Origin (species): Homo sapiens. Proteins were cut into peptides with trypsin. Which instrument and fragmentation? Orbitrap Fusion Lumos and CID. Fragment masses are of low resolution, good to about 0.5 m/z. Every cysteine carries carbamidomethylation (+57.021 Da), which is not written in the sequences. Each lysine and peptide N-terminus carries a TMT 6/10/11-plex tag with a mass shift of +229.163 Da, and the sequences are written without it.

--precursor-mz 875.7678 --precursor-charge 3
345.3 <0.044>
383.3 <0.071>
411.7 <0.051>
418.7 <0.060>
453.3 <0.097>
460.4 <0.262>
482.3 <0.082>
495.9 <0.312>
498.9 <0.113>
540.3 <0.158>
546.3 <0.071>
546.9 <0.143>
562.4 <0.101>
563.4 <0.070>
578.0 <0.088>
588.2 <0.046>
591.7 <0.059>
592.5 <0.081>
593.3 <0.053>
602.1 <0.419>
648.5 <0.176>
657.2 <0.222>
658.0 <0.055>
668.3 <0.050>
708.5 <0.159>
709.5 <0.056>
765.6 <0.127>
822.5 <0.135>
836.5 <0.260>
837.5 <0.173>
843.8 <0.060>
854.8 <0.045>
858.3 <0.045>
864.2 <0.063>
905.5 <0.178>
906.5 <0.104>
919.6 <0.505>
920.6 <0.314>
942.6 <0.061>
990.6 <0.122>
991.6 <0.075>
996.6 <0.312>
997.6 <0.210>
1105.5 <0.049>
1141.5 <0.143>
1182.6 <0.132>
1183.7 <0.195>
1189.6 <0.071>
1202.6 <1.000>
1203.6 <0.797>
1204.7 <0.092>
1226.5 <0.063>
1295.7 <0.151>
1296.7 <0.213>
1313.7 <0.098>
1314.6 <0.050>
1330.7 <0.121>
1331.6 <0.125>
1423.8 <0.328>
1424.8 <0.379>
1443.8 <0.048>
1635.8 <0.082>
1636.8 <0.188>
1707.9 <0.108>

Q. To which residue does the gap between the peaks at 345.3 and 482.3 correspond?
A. The separation is 137.0, consistent with histidine (H) at residue mass 137.1.

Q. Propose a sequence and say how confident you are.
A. YFPAQCWLQPDAPGPGEHGLR [almost certain]

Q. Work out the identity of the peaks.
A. y3 at 345.3, y7^2 at 383.3, y8^2 at 411.7, y9^2 at 460.4, y4 at 482.3, y10^2 at 495.9, b6^2 at 498.9, b2 at 540.3, y12^2 at 602.1, b8^2 at 648.5, y6 at 668.3, b4 at 708.5, b4 M+1 at 709.5, y7 at 765.6, y8 at 822.5, b5 at 836.5, b5 M+1 at 837.5, y9 at 919.6, y9 M+1 at 920.6, y10 at 990.6, y10 M+1 at 991.6, b6 at 996.6, b6 M+1 at 997.6, y11 at 1105.5, b18^2 at 1141.5, b7 at 1182.6, y12 at 1202.6, y12 M+1 at 1203.6, b20^2 at 1226.5, b8 at 1295.7, y13-NH3 at 1313.7, y13-NH3 M+1 at 1314.6, y13 at 1330.7, y13 M+1 at 1331.6, b9 at 1423.8, y14 at 1443.8, b11 at 1635.8

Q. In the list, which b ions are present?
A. b2, b4, b5, b6, b7, b8, b9, b11, b18 and b20.

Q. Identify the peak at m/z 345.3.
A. The identity of the m/z 345.3 peak is y3: the last 3 residues (GLR), charge 1+.

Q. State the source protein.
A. ATPase SWSAP1 (SWSAP1, Q6NVH7), residues 161 to 181.

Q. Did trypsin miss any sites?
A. No site was missed.